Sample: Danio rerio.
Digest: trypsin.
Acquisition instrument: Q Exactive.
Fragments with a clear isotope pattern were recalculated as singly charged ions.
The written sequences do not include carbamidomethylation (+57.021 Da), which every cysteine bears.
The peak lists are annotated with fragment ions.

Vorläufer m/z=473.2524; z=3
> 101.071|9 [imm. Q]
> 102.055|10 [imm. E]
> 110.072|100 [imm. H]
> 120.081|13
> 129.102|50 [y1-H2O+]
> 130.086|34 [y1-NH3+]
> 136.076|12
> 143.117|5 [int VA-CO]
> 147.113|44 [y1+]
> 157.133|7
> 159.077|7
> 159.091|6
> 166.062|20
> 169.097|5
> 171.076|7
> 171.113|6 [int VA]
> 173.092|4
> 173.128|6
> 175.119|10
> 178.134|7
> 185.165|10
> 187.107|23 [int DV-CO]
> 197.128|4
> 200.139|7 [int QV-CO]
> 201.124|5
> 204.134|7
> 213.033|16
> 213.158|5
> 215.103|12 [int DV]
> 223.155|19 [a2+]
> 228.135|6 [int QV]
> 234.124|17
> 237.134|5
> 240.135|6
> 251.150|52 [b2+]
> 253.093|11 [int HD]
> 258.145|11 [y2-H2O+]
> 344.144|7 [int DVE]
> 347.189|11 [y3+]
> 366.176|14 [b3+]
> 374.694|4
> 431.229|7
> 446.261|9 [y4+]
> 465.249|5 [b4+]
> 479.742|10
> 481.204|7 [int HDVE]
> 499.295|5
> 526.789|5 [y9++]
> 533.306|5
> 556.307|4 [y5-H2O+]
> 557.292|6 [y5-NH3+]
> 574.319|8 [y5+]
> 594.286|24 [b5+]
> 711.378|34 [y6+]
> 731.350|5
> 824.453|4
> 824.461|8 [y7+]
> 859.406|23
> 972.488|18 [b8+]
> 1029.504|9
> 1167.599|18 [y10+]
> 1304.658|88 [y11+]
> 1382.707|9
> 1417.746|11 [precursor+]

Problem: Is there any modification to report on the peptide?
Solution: The answer is no.

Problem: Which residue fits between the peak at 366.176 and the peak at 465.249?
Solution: It works out to 99.073, which fits valine (V) (residue mass 99.068).

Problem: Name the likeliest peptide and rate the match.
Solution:
1. LHDVELHQVAEK (99%)